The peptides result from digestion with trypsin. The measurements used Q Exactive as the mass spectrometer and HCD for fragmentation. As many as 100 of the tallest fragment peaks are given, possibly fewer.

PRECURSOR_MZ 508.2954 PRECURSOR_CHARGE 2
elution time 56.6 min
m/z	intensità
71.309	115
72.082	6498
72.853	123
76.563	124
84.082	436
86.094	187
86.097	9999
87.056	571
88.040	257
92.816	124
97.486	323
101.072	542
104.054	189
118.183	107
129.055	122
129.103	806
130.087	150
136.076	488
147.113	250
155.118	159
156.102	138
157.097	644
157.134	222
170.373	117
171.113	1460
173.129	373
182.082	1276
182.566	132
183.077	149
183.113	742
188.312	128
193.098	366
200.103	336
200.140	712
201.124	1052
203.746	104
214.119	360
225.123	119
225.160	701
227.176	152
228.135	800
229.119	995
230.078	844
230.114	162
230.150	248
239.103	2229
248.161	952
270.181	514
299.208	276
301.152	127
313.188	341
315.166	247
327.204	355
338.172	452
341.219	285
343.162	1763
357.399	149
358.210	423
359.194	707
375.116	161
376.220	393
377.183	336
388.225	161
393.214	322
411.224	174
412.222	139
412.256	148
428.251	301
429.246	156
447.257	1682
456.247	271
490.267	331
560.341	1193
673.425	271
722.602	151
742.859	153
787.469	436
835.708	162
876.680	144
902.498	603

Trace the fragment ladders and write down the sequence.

A precursor at m/z 508.2954 with charge 2+ means a neutral mass of 1014.576 Da.

We read the y series from the C-terminus, starting from water plus a proton (19.018):
y1 147.113: +128.095 = K
y2 248.161: +101.048 = T
y3 376.220: +128.059 = Q
y4 447.257: +71.037 = A
y5 560.341: +113.084 = L/I
y6 673.425: +113.084 = L/I
y7 787.469: +114.044 = N
y8 902.498: +115.029 = D
Taking the last y ion from MH+ leaves 113.09 = L/I

The b ladder begins at 1.007 (a proton) and is read from the N-terminus:
b2 229.119: +228.112 = maybe D + L/I, or E + V, or M + P; order not shown
b3 343.162: +114.043 = N
b4 456.247: +113.085 = L/I

For the matched peptide, IDNLIAQTK, the calculated mass is 1014.571 Da. Caveat: nothing in these steps tells L from I.

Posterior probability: 0.99
Peak labels:
84.082: immonium K-NH3
86.097: immonium L/I
87.056: immonium N
88.040: immonium D
101.072: immonium Q
129.103: y_1-H2O
130.087: y_1-NH3
147.113: y_1
200.103: internal-AQ
200.140: internal-NL-CO
201.124: a_2
227.176: internal-LI
228.135: internal-NL
229.119: b_2
230.078: internal-DN
230.114: internal-QT
230.150: y_2-H2O
248.161: y_2
301.152: internal-AQT
313.188: internal-IAQ
315.166: a_3
341.219: internal-NLI
343.162: b_3
358.210: y_3-H2O
359.194: y_3-NH3
376.220: y_3
412.256: internal-NLIA
428.251: a_4
429.246: y_4-H2O
447.257: y_4
456.247: b_4
560.341: y_5
673.425: y_6
787.469: y_7
902.498: y_8